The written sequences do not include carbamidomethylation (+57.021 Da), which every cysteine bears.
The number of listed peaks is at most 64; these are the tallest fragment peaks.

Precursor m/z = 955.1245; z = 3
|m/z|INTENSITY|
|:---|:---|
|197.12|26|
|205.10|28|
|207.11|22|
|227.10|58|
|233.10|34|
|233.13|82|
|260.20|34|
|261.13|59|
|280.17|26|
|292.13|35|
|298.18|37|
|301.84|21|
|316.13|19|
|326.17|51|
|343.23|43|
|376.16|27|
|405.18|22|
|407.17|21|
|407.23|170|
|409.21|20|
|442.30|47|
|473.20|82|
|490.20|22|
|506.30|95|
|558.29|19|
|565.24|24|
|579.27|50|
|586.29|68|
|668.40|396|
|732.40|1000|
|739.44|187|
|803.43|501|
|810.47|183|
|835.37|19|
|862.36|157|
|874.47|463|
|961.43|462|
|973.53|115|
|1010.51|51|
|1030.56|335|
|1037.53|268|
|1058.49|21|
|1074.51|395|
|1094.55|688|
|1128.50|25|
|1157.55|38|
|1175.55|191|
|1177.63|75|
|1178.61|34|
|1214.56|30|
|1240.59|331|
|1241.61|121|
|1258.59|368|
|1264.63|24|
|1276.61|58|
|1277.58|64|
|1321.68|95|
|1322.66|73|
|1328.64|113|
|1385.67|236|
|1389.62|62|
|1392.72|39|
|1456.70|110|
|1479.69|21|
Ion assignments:
260.20 → y2 +LK
407.23 → y3 +M(+15.99)
506.30 → y4 +V
732.40 → y6 +PE
803.43 → y7 +A
874.47 → y8 +A
1037.53 → y9 +Y
1094.55 → y10 +G
1241.61 → y11 +F
1328.64 → y12 +S
1385.67 → y13 +G
1456.70 → y14 +A
261.13 → b2 +M(+15.99)L
376.16 → b3 +D
490.20 → b4 +N
862.36 → b7 +KDE
961.43 → b8 +V
1074.51 → b9 +L
1175.55 → b10 +T
1276.61 → b11 +T
343.23 → y3-CH4SO
442.30 → y4-CH4SO
668.40 → y6-CH4SO
739.44 → y7-CH4SO
810.47 → y8-CH4SO
973.53 → y9-CH4SO
1030.56 → y10-CH4SO
1177.63 → y11-CH4SO
1321.68 → y13-CH4SO
1392.72 → y14-CH4SO
1010.51 → b9-CH4SO
1157.55 → b10-H2O
579.27 → b10-H2O²⁺
1258.59 → b11-H2O
1389.62 → b12-H2O
233.13 → a2
205.10 → int TM-CO
227.10 → int PE
233.10 → int TM
292.13 → int GSF
326.17 → int PEV
405.18 → int TTMA
473.20 → int PEVM(+15.99)
586.29 → int PEVM(+15.99)L
Peptide candidates:
  M(+15.99)LDNKDEVLTTMAGSFGYAAPEVM(+15.99)LK - high
Molecular formula: C124H199N29O42S3; Calculated mass: 2862.3490 Da; Mass error: +0.9 ppm; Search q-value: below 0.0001; Observed mass: 2862.352 Da

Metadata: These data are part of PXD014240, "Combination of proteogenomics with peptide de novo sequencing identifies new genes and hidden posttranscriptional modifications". Taxonomy: Sordaria macrospora. The sample: strain: R19027 (wild type); genotype: wild type; genome: PRJNA391581; material: mycelium; time: 7 days; medium: BMM liquid medium; method: trypsin digestion, pH 8. Digested with trypsin.